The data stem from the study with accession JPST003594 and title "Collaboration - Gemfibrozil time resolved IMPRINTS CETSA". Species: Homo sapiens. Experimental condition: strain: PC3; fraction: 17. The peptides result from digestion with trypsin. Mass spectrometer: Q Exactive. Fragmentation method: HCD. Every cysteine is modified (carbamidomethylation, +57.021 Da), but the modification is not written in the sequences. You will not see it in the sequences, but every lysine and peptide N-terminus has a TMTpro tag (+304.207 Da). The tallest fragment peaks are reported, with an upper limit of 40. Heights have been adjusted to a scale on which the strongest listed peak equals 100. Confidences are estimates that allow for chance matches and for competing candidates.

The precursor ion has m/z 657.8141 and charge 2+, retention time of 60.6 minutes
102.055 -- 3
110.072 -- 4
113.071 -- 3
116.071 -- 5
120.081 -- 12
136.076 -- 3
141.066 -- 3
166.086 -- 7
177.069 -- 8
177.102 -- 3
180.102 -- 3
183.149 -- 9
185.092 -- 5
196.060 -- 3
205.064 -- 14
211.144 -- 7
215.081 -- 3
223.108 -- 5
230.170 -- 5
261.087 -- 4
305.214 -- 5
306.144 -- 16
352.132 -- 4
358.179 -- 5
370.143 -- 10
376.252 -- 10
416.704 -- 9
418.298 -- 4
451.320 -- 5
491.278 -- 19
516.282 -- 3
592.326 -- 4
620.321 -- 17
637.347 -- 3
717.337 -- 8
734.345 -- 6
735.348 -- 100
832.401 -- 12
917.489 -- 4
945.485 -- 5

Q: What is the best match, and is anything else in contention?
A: ADEDPIM(+15.99)GF (confident, 99%)

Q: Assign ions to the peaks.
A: 735.348 b4 | 491.278 b2 | 620.321 b3 | 306.144 y3-CH4SO | 205.064 internal M(+15.99)G | 832.401 b5 | 120.081 immonium F | 370.143 y3 | 376.252 b1 | 183.149 internal PI-CO | 177.069 internal M(+15.99)G-CO | 717.337 b4-H2O | 211.144 internal PI | 166.086 y1 | 305.214 whole tag | 223.108 y2 | 945.485 b6 | 358.179 internal PIM(+15.99) | 917.489 a6 | 592.326 a3 | 352.132 y3-H2O | 516.282 y5-CH4SO | 102.055 immonium E

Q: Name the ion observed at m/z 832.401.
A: m/z 832.401 represents b5, namely the first 5 residues (ADEDP), charge 1+.

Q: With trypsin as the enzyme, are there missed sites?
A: None present.

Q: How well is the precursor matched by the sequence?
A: Theoretical m/z = 657.8140, thus error = +0.2 ppm.